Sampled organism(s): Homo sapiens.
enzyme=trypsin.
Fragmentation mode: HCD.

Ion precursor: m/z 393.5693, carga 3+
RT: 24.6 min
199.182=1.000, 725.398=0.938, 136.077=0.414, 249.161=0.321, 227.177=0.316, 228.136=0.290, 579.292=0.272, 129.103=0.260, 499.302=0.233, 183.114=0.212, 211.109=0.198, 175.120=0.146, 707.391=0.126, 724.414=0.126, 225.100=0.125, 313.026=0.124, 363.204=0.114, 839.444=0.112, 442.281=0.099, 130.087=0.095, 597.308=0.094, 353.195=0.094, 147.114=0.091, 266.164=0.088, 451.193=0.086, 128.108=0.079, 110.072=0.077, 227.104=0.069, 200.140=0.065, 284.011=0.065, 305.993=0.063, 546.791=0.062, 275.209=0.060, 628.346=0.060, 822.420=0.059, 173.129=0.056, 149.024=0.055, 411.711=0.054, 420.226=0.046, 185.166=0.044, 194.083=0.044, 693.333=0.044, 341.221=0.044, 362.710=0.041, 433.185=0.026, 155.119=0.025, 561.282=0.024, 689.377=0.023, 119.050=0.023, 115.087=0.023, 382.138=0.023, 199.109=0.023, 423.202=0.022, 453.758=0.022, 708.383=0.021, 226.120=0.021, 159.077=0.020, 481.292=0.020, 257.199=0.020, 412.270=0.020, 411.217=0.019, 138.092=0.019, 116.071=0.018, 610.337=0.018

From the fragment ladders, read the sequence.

The neutral mass of the precursor (m/z 393.5693, 3+) is 1177.686 Da.

y ions: C-terminus first, starting mass water plus a proton (19.018):
y1 147.114: +128.096 = K
y2 275.209: +128.095 = K
y3 412.270: +137.061 = H
y4 499.302: +87.032 = S
y5 628.346: +129.044 = a gap consistent with E
y6 725.398: +97.052 = P
y7 839.444: +114.046 = N
What remains between the final y ion and the whole peptide (MH+)? 339.25 = an unread stretch

Result: [gap 339.25]NP[gap 129.044]SHKK, incomplete where a mass is shown.

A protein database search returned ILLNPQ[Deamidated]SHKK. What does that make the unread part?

- ILL: calculated 339.252, observed 339.25
- Q[Deamidated]: calculated 129.043, observed 129.044
Whole peptide: calculated 1177.682 Da, measured 1177.686.

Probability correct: 99%
Matched peaks: 110.072 = imm. H, 129.103 = y1-H2O, 130.087 = y1-NH3, 147.114 = y1, 199.109 = PQ[Deamidated]-CO internal, 199.182 = a2, 200.140 = LN-CO internal, 225.100 = SH internal, 227.104 = PQ[Deamidated] internal, 227.177 = b2, 228.136 = LN internal, 257.199 = y2-H2O, 266.164 = HK internal, 275.209 = y2, 341.221 = LLN internal, 353.195 = SHK internal, 363.204 = y6++, 411.217 = y7-H2O++, 411.711 = y7-NH3++, 412.270 = y3, 420.226 = y7++, 481.292 = y4-H2O, 499.302 = y4, 579.292 = PQ[Deamidated]SHK internal, 610.337 = y5-H2O, 628.346 = y5, 707.391 = y6-H2O, 725.398 = y6, 822.420 = y7-NH3, 839.444 = y7